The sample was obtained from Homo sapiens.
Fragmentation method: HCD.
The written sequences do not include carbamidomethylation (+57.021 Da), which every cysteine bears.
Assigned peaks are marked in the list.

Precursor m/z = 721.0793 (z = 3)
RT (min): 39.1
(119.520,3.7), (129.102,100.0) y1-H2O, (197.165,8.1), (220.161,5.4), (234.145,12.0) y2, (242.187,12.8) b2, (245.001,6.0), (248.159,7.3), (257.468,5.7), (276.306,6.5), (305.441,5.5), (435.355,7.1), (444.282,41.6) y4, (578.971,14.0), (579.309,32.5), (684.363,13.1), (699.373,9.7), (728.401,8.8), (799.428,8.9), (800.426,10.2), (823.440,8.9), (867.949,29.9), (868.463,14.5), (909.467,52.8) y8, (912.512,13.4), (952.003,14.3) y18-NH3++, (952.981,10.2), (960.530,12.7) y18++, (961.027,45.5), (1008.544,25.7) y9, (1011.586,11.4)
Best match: KIPSTKNSIALVSTNYPLSK - 0.90
Chemical formula: C97H165N25O30
From protein: Spindle and kinetochore-associated protein 3 (SKA3, Q8IX90)
Position in protein: 295-314
Species: Homo sapiens
Residues whose order the peaks leave open: K1-I2, P3-L11, S13-Y16, P17-L18, S19-K20